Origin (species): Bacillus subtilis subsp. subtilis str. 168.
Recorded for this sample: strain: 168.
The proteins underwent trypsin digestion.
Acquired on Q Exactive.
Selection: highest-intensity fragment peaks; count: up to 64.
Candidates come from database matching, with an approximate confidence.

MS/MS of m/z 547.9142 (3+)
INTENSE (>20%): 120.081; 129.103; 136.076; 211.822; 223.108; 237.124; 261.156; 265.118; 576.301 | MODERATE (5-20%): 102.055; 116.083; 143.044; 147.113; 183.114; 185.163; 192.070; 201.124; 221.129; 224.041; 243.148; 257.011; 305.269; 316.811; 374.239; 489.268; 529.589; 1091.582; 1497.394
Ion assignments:
ion	m/z
y1	147.113
y2	261.156
y3	374.239
y4	489.268
y5	576.301
b2	265.118
y1-H2O	129.103
a2	237.124
imm. E	102.055
imm. F	120.081
imm. Y	136.076
Assignment: TYFTESSSYSDINK, probable, 90%
Mods: none; Calculated monoisotopic mass: 1640.7206 Da; Share of listed intensity explained: 65%; Backbone bonds with an ion: 6 of 13; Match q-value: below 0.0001; Protein: Asparagine synthetase [glutamine-hydrolyzing] 1 (asnB, P54420); Order not fixed by the main ion series: T1-Y2, F3-Y9